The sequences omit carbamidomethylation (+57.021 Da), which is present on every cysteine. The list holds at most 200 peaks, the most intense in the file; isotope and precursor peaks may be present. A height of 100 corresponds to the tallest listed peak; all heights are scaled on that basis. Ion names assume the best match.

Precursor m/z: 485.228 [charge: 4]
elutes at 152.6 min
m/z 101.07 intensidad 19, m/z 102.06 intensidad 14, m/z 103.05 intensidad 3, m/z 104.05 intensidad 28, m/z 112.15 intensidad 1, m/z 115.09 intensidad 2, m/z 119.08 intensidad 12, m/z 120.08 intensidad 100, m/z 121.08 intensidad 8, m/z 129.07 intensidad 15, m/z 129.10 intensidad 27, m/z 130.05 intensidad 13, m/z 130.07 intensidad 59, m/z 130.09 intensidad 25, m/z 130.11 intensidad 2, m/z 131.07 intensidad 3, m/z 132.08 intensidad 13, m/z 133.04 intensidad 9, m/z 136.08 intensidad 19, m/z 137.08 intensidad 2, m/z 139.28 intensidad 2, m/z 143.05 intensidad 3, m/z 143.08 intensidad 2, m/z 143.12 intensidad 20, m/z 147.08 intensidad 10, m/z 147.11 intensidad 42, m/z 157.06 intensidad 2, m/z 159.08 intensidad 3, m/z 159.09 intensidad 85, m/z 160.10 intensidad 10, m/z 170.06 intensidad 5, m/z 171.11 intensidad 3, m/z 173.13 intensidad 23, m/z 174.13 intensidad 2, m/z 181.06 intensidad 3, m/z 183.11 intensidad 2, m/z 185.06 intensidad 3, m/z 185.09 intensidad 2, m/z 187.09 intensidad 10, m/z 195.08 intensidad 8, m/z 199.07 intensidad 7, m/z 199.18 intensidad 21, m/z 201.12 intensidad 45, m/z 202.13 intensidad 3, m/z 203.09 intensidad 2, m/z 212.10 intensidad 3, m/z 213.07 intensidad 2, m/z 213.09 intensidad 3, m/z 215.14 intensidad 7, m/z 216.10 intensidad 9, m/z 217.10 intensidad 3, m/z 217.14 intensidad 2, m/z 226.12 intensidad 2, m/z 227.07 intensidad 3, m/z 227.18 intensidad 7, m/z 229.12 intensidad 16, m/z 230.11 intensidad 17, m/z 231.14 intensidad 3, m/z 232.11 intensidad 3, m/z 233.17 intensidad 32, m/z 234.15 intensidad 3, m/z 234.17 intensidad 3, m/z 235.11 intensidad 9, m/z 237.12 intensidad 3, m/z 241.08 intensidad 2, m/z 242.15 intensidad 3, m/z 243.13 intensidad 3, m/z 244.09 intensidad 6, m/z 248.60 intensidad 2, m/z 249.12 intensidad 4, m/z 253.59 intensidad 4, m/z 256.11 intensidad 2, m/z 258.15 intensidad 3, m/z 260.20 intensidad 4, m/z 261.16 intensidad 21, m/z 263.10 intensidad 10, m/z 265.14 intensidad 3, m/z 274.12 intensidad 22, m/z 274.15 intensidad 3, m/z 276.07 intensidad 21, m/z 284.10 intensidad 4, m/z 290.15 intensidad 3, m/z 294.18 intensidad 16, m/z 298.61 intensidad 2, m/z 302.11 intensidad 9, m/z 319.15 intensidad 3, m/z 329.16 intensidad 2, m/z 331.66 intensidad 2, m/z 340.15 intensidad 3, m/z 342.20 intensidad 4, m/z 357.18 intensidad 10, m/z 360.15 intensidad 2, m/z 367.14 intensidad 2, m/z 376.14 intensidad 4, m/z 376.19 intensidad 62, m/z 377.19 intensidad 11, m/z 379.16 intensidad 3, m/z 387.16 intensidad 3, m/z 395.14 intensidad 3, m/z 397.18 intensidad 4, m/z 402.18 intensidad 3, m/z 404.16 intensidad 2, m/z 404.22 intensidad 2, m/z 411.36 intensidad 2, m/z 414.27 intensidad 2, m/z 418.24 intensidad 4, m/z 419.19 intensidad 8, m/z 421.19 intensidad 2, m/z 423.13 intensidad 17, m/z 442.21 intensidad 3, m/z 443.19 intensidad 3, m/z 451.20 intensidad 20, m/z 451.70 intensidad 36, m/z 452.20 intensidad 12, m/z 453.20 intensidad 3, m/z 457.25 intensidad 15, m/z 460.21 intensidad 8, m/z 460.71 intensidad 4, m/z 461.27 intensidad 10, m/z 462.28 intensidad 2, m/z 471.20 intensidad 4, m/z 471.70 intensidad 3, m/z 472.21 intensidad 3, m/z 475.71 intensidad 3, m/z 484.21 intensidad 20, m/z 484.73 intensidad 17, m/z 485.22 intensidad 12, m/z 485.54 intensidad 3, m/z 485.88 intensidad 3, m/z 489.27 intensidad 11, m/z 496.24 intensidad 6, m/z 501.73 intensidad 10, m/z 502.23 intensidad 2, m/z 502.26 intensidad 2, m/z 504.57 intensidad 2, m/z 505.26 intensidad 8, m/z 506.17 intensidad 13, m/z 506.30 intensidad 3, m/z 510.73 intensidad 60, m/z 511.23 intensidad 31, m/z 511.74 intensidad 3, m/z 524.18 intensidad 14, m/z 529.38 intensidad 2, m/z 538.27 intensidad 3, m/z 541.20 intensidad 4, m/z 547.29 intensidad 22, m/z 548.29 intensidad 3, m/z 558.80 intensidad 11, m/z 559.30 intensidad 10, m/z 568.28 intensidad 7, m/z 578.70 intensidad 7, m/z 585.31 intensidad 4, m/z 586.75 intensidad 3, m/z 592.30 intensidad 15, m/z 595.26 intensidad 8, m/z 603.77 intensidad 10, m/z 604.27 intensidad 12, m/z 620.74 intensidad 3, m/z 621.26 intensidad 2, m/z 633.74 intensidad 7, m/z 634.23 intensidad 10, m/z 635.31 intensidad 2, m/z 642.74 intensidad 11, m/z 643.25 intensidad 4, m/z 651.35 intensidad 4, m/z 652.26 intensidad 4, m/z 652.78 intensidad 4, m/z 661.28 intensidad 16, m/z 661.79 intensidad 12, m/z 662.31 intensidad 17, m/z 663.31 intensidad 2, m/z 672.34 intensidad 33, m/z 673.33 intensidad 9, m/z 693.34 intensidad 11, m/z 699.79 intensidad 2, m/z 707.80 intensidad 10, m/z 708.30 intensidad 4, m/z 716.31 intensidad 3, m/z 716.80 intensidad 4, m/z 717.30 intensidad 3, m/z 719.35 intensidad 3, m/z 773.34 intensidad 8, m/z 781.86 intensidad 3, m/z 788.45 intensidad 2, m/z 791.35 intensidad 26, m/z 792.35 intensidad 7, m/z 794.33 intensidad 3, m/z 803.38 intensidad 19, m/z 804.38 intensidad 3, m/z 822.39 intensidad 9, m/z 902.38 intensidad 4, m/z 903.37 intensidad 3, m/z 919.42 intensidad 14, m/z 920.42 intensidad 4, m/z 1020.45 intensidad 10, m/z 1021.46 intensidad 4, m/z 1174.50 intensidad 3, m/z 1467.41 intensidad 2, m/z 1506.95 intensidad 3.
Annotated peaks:
imm. Q: 101.07
imm. E: 102.06
imm. F: 120.08
imm. F isotope: 121.08
y1-H2O: 129.10
y1-NH3: 130.09
y1: 147.11
imm. W: 159.09
imm. W isotope: 160.10
DL-CO internal: 201.12
DL-CO internal isotope: 202.13
TQ-H2O internal: 212.10
QD-CO internal: 216.10
DL internal: 229.12
TQ internal: 230.11
a2: 233.17
a2 isotope: 234.17
FD-CO internal: 235.11
LQ internal: 242.15
QD internal: 244.09
b2: 261.16
FD internal: 263.10
y4-H2O 2+: 265.14
DW-CO internal: 274.12
y4 2+: 274.15
DW internal: 302.11
y5 2+: 331.66
DLQ internal: 357.18
b3: 376.19
b3 isotope: 377.19
y3: 418.24
y7-H2O 2+: 451.20
y7-NH3 2+: 451.70
y7-NH3 2+ isotope: 452.20
y7 2+: 460.21
y7 2+ isotope: 460.71
a4: 461.27
a4 isotope: 462.28
DLQD internal: 472.21
b4: 489.27
y8-H2O 2+: 501.73
y8-H2O 2+ isotope: 502.23
y8 2+: 510.73
y8 2+ isotope: 511.23
y8 2+ 2nd isotope: 511.74
y4: 547.29
y4 isotope: 548.29
y9-NH3 2+: 595.26
y9 2+: 603.77
y9 2+ isotope: 604.27
y10-NH3 2+: 652.78
y10 2+: 661.28
y10 2+ isotope: 661.79
y5: 662.31
y5 isotope: 663.31
y11-H2O 2+: 716.31
y11-NH3 2+: 716.80
y11-NH3 2+ isotope: 717.30
y6-H2O: 773.34
y12 2+: 781.86
y6: 791.35
y6 isotope: 792.35
y7-NH3: 902.38
y7: 919.42
y7 isotope: 920.42
y8: 1020.45
y8 isotope: 1021.46
Assignment: IFDLQDWTQEDERDK
How sure: high, 99%
Mods: none
Explained intensity: 55%
From protein: Succinate--CoA ligase [ADP-forming] subunit beta, mitochondrial (SUCLA2, Q9P2R7)
Protein positions: 288-302
Neutral mass: 1936.883 Da
Residues whose order the peaks leave open: I1-F2, R13-D14

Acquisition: The biological material was derived from Homo sapiens. Conditions of this sample: material: colorectal tissue, microdissected cells (FFPE); clinical group: adenoma. The digesting enzyme was trypsin. Fragmentation: HCD.